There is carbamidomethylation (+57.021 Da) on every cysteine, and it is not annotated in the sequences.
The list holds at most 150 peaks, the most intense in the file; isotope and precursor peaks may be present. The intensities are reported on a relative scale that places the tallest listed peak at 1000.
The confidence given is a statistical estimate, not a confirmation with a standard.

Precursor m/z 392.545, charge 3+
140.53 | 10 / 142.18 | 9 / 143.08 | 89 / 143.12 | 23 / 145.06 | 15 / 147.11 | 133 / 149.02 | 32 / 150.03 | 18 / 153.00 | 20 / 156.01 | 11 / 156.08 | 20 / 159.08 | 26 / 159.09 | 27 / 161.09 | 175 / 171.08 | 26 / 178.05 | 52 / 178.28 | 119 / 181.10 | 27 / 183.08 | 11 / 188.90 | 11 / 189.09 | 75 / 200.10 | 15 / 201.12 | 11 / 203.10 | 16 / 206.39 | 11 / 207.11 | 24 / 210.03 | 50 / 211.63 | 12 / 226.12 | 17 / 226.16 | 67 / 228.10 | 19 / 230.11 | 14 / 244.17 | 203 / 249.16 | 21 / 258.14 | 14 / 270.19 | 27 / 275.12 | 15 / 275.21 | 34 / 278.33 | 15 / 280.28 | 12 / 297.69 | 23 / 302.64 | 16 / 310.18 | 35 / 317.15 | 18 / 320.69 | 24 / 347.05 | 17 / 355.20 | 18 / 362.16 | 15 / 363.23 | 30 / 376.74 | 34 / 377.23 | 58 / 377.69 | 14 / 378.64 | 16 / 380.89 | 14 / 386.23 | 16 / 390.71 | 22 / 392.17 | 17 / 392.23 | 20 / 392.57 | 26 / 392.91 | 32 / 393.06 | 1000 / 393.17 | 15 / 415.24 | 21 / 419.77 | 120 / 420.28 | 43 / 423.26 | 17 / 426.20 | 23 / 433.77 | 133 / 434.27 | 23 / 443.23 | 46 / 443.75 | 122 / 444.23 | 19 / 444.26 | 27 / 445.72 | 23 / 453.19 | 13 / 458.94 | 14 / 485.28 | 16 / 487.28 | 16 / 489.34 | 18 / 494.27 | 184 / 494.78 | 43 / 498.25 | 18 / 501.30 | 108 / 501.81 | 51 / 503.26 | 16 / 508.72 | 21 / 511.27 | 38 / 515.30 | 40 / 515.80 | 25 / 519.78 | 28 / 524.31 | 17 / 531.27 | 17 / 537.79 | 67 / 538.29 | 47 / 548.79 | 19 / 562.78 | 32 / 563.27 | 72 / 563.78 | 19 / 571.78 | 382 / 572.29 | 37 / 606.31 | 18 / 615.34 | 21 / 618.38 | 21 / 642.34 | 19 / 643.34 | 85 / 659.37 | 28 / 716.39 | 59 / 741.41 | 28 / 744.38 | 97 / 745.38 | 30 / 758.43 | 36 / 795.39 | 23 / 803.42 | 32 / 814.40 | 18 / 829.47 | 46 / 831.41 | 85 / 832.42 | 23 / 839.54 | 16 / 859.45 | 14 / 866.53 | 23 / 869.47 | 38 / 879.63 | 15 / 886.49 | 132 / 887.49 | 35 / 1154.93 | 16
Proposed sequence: TSTGAVRMQPK
Conf.: firm
Formula: C48H86N16O16S | Explained intensity: 27% | Bonds covered: 8 of 10 | Source protein: Putative ATP-dependent RNA helicase DHX57 (DHX57, Q6P158) | Taxon: Homo sapiens | Order taken from the database: R7-Q9
Peak annotations: y1 at 147.11, y2 at 244.17, y5 at 659.37, y6 at 758.43, y7 at 829.47, y7^2+ at 415.24, y8 at 886.49, y8^2+ at 443.75, y9^2+ at 494.27, y10^2+ at 537.79, b2 at 189.09, y2-H2O at 226.16, y3-NH3 at 355.20, y5-NH3 at 642.34, y6-NH3 at 741.41, y8-NH3 at 869.47, b2-H2O at 171.08, a2 at 161.09, int(TGA) at 230.11, int(STGA) at 317.15, y8^2+ M+1 at 444.26, y9^2+ M+1 at 494.78, y10^2+ M+1 at 538.29, y8 M+1 at 887.49

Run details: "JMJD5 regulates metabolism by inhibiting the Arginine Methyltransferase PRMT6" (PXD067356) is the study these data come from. Species listed for the study: Homo sapiens and Mus musculus. Recorded for this sample: genotype: JMJD5 wild type. Proteolytic enzyme: trypsin. Which instrument and fragmentation? Orbitrap Fusion Lumos and HCD.